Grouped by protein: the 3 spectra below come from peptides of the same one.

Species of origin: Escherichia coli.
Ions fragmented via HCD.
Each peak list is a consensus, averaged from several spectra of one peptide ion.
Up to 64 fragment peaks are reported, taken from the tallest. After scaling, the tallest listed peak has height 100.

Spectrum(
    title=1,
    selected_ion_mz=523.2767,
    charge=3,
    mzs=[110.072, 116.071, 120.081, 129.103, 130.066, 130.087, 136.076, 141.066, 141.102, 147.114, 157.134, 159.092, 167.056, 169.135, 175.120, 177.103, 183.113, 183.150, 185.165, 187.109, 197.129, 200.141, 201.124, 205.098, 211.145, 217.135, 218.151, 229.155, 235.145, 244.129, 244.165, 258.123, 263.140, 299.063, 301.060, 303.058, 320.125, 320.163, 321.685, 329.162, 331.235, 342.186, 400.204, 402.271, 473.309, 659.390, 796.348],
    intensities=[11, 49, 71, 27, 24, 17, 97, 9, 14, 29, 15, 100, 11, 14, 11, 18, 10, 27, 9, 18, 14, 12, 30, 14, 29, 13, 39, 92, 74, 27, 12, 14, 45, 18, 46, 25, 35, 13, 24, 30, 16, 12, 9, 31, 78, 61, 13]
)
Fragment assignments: 147.114 -> y1; 218.151 -> y2; 331.235 -> y3; 402.271 -> y4; 473.309 -> y5; 659.390 -> y6; 263.140 -> b2; 320.163 -> b3; 796.348 -> b7; 129.103 -> y1-H2O; 130.087 -> y1-NH3; 200.141 -> y2-H2O; 201.124 -> y2-NH3; 321.685 -> y6-NH3^2; 235.145 -> a2; 177.103 -> internal GF-CO; 205.098 -> internal GF; 258.123 -> internal WA; 320.125 -> internal GFD; 329.162 -> internal WAA; 120.081 -> imm. F; 136.076 -> imm. Y; 159.092 -> imm. W
Putative peptide: YVGFDVDLWAAIAK (very strong, 99%)

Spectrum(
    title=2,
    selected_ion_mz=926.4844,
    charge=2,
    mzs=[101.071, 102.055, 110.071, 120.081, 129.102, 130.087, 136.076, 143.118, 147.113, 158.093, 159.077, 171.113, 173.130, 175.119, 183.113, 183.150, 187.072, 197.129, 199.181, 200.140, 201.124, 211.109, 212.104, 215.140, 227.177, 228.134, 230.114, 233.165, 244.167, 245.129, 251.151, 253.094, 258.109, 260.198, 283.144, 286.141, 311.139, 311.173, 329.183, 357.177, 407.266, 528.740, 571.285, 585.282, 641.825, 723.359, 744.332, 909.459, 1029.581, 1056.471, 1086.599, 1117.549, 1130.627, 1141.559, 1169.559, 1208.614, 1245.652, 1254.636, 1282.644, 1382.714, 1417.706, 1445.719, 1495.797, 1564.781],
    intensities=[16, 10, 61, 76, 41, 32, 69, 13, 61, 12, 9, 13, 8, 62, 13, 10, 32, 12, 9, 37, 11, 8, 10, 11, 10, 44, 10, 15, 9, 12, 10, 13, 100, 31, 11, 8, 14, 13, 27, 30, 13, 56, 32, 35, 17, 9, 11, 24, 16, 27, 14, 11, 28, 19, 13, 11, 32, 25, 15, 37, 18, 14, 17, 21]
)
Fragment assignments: 147.113 -> y1; 260.198 -> y2; 407.266 -> y3; 1245.652 -> y10; 1382.714 -> y11; 1495.797 -> y12; 187.072 -> b2; 258.109 -> b3; 357.177 -> b4; 744.332 -> b7; 1056.471 -> b10; 528.740 -> b10^2; 1169.559 -> b11; 585.282 -> b11^2; 1282.644 -> b12; 641.825 -> b12^2; 1445.719 -> b13; 723.359 -> b13^2; 129.102 -> y1-H2O; 130.087 -> y1-NH3; 159.077 -> a2; 230.114 -> a3; 329.183 -> a4; 1141.559 -> a11; 1254.636 -> a12; 1417.706 -> a13; 143.118 -> internal AV-CO; 171.113 -> internal AV; 199.181 -> internal IL-CO; 200.140 -> internal NI-CO; 212.104 -> internal PN; 227.177 -> internal IL; 228.134 -> internal NI; 251.151 -> internal LH; 283.144 -> internal YF-CO; 286.141 -> internal DAV; 311.139 -> internal YF; 110.071 -> imm. H; 120.081 -> imm. F; 136.076 -> imm. Y
Putative peptide: ADAVLHDTPNILYFIK plus a sodium ion in place of a proton (+21.982 Da), site not determined (very strong, 99%)

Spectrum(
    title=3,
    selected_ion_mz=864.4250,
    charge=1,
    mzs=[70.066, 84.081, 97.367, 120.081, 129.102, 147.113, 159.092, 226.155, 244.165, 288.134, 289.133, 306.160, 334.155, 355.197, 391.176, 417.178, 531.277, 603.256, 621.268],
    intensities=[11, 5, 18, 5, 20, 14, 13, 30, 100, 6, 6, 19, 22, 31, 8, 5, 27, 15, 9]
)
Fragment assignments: 147.113 -> y1; 244.165 -> y2; 531.277 -> y5; 334.155 -> b2; 391.176 -> b3; 621.268 -> b5; 129.102 -> y1-H2O; 226.155 -> y2-H2O; 355.197 -> y3-H2O; 603.256 -> b5-H2O; 306.160 -> a2; 70.066 -> imm. P; 84.081 -> imm. K-NH3; 120.081 -> imm. F; 159.092 -> imm. W
Putative peptide: WFGTEPK (very strong, 99%)

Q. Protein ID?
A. Glutamine-binding periplasmic protein (glnH, P0AEQ3).

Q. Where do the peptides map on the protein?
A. YVGFDVDLWAAIAK (46-59), ADAVLHDTPNILYFIK (173-188), WFGTEPK (242-248).

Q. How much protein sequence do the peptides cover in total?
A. Of 248 residues, they cover 37 (15%).